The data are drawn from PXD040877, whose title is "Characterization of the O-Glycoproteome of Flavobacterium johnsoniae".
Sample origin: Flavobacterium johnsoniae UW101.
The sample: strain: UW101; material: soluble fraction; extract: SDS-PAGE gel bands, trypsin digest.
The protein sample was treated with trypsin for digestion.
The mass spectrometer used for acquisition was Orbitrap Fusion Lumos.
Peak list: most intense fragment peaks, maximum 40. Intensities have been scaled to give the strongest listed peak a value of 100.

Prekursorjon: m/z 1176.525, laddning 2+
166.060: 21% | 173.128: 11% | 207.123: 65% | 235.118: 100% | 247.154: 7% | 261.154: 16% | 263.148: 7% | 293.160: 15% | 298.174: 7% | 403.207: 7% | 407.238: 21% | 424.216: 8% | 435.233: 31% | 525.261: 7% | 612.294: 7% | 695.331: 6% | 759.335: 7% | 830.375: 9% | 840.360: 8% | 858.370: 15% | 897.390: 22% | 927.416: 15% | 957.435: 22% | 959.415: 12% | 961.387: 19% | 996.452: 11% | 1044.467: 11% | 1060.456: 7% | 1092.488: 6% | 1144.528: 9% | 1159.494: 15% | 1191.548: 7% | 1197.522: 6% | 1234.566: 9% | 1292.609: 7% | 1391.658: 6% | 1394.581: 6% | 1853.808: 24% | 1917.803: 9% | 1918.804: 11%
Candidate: SLPHPAYSSNTHVSDM[Oxidation]STYNK 99%
PTMs: oxidation on M16
Elemental formula: C100H150N28O36S
Monoisotopic mass: 2351.0488 Da
Bonds covered: 10 of 20
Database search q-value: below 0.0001
From protein: Hypothetical lipoprotein (Fjoh_1698, A5FJ83)
Location: 331-351
Organism: Flavobacterium johnsoniae
Measured neutral mass: 2351.035 Da
Order not shown by the fragments: S1-P3, P5-T11, S14-D15, N20-K21
Peaks accounted for: 173.128: a2; 261.154: y2; 298.174: b3; 403.207: internal PHPA; 407.238: a4; 424.216: y3; 435.233: b4; 525.261: y4; 612.294: y5; 695.331: y6-CH4SO; 759.335: y6; 897.390: y8-CH4SO; 927.416: y17-CH4SO^2+; 959.415: y17^2+; 961.387: y8; 996.452: y9-CH4SO; 1060.456: y9; 1144.528: prec-CH4SO^2+; 1197.522: y10; 1234.566: y11-CH4SO; 1292.609: b12; 1391.658: b13; 1394.581: y12-H2O; 1853.808: y17-CH4SO; 1917.803: y17; 1918.804: y17 13C